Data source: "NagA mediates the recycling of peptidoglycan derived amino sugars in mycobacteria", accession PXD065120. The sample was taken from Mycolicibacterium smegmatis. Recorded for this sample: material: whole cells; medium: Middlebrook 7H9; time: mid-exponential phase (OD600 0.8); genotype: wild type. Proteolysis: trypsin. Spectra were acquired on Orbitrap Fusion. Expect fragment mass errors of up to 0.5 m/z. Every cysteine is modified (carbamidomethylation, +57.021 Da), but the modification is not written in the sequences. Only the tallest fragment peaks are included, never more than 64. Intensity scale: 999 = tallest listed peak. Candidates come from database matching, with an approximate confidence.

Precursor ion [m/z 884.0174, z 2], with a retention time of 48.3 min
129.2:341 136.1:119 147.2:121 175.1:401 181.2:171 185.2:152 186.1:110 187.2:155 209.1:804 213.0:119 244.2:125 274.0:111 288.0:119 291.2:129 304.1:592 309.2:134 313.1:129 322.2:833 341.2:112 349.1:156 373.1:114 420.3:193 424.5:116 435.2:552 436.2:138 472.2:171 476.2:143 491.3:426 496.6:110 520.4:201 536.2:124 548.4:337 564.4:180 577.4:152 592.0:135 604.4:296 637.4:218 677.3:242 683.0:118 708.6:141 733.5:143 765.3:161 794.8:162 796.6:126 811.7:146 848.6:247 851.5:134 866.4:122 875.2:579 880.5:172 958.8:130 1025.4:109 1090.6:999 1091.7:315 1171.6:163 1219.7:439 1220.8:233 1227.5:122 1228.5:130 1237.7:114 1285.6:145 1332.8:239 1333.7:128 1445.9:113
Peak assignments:
175.1 → y1 +R
274.0 → y2 +V
880.5 → y8
1090.6 → y10 +PL
1219.7 → y11 +E
1332.8 → y12 +I
1445.9 → y13 +L
209.1 → b2 +HA
322.2 → b3 +I
435.2 → b4 +L
548.4 → b5 +I
677.3 → b6 +E
304.1 → b3-H2O
1237.7 → b12-H2O
181.2 → a2
520.4 → a5
875.2 → p-H2O++
436.2 → b4 iso1
1091.7 → y10 iso1
1220.8 → y11 iso1
1333.7 → y12 iso1
Possible peptides:
1. HAILIEPLATPVHTVR (prob. 0.99)
Modifications: none; Elemental formula: C81H135N23O21; Monoisotopic mass: 1766.0203 Da; Precursor mass error: -0.0 ppm; Share of listed intensity explained: 54%; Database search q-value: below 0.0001; Species: Mycolicibacterium smegmatis; Observed mass: 1766.020 Da